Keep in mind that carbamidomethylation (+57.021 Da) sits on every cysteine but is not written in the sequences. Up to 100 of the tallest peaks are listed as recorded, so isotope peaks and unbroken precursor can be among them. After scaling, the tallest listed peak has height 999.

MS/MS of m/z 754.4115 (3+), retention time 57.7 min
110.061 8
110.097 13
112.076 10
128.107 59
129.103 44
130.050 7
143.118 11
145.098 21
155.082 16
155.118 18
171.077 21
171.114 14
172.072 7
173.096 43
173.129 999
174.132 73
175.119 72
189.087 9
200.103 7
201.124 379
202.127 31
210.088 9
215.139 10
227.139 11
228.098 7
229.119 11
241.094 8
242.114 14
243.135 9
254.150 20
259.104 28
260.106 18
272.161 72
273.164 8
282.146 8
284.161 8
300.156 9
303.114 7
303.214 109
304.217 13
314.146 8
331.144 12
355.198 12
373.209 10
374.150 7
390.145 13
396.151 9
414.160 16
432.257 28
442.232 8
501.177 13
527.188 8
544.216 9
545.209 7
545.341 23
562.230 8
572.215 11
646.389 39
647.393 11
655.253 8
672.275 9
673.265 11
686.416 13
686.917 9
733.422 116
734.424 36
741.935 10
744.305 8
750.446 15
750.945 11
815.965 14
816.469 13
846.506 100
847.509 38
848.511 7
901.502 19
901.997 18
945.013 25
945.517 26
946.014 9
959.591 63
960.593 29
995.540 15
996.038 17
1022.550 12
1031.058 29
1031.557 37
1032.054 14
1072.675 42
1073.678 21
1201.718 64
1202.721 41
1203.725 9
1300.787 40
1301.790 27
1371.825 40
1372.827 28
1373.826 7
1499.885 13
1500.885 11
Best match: TVATSGNMQAVELLLSTLEKGV, high
PTMs: none | Molecular formula: C97H169N25O34S | Calculated mass: 2260.1984 Da | Error: +6.3 ppm | Share of listed intensity explained: 80% | Backbone bonds with an ion: 15 of 21 | Protein's organism: Homo sapiens | Residues whose order the peaks leave open: T1-V2, G6-N7, L18-V22
Assignments:
143.12 int. VA-CO
171.08 int. TS-H2O
171.11 int. VA
172.07 int. GN
173.13 a2
174.13 a2 M+1
189.09 int. TS
200.10 int. QA
201.12 b2
202.13 b2 M+1
215.14 int. TL
229.12 int. VE
241.09 int. SGN-H2O
243.14 int. EL
254.15 b3-H2O
259.10 int. SGN
272.16 b3
273.16 b3 M+1
303.11 int. GNM
355.20 b4-H2O
373.21 b4
442.23 b5-H2O
545.34 y5
646.39 y6
647.39 y6 M+1
686.42 y13^2
686.92 y13^2 M+1
733.42 y7
734.42 y7 M+1
741.94 y14-NH3^2
750.45 y14^2
750.95 y14^2 M+1
815.97 y15^2
816.47 y15^2 M+1
846.51 y8
847.51 y8 M+1
848.51 y8 M+2
901.50 y17^2
902.00 y17^2 M+1
945.01 y18^2
945.52 y18^2 M+1
946.01 y18^2 M+2
959.59 y9
960.59 y9 M+1
995.54 y19^2
996.04 y19^2 M+1
1022.55 y20-NH3^2
1031.06 y20^2
1031.56 y20^2 M+1
1032.05 y20^2 M+2
1072.68 y10
1073.68 y10 M+1
1201.72 y11
1202.72 y11 M+1
1203.73 y11 M+2
1300.79 y12
1301.79 y12 M+1
1371.83 y13
1372.83 y13 M+1
1373.83 y13 M+2
1499.89 y14
1500.89 y14 M+1

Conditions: The sample was prepared from Homo sapiens. The data were collected using HCD fragmentation.